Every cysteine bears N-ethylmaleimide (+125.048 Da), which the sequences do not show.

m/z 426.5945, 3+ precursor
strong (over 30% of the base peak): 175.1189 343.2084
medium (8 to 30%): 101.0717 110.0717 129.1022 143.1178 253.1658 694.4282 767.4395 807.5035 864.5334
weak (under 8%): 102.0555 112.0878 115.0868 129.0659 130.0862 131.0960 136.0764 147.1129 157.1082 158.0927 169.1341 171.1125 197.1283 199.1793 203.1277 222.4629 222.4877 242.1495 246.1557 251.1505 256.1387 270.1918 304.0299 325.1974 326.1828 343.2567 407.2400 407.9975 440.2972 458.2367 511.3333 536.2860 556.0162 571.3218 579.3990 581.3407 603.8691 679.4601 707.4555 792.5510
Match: AGIIRPVLDPAR, probability 0.99
Error: +0.1 ppm
Backbone bonds with an ion: 9 of 11
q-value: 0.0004
Fragment assignments:
mz,ion
343.2084,y3
175.1189,y1
767.4395,y7
101.0717,a2
143.1178,int. GI-CO
326.1828,y3-NH3
129.0659,b2
325.1974,y3-H2O
158.0927,y1-NH3
603.8691,y11++
458.2367,y4
197.1283,int. PV
440.2972,int. GIIR
707.4555,b7
270.1918,int. IR
679.4601,a7
571.3218,y5
169.1341,int. PV-CO
246.1557,y2
511.3333,b5
157.1082,y1-H2O
171.1125,int. GI
242.1495,b3
112.0878,Imm-R-NH3

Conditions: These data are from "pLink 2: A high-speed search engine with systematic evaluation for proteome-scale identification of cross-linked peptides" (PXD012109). Species: Escherichia coli. Sample conditions: material: periplasmic proteins; medium: M9 medium; mixed: unlabeled and 15N-labeled cells; fraction: 7. The proteins underwent trypsin digestion. How were the spectra acquired? On Q Exactive, using HCD.